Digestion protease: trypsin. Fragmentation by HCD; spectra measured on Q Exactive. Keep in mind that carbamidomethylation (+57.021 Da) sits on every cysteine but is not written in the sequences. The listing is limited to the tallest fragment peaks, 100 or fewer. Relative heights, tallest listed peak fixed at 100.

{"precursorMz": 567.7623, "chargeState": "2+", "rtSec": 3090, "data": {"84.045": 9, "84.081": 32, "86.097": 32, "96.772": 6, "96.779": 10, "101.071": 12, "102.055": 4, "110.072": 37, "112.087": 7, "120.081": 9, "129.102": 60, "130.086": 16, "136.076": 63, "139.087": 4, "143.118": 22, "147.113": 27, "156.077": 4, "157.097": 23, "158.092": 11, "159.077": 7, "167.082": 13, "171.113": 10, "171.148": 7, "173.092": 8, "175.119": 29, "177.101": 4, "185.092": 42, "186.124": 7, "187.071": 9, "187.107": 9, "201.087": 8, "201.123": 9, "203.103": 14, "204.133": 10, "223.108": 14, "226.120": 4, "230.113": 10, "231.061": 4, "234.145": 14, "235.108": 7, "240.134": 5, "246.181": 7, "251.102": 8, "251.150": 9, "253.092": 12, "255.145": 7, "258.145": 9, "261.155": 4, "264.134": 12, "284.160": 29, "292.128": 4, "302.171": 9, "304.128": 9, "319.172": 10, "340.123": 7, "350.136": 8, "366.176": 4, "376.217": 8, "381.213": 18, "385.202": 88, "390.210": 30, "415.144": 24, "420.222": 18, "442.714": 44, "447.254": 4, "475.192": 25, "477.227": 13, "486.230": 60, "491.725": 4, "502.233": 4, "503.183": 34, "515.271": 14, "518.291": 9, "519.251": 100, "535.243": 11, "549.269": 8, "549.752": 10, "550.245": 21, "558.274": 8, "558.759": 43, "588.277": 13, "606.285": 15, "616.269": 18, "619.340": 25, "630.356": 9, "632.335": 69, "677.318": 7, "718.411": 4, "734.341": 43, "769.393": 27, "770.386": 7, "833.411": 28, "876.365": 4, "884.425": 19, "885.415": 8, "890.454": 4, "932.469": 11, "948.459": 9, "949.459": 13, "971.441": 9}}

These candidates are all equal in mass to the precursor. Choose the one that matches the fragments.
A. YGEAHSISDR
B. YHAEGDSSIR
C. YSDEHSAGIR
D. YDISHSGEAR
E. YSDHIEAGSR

Pick E, YSDHIEAGSR. The counts of b and y ions that match are 4 for A, 3 for B, 8 for C, 5 for D and 14 for E.

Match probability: 99%
Fragment assignments:
175.119	y1+
319.172	y3+
390.210	y4+
519.251	y5+
632.335	y6+
769.393	y7+
385.202	y7++
884.425	y8+
442.714	y8++
971.441	y9+
486.230	y9++
251.102	b2+
503.183	b4+
616.269	b5+
158.092	y1-NH3+
502.233	y5-NH3+
477.227	y9-H2O++
223.108	a2+
475.192	a4+
588.277	a5+
558.759	prec-H2O++
173.092	internal EA-CO
201.087	internal EA
251.150	internal HI
253.092	internal DH
340.123	internal SDH
366.176	internal DHI
84.045	E-H2O immonium
86.097	L/I immonium
102.055	E immonium
110.072	H immonium
112.087	R-NH3 immonium
136.076	Y immonium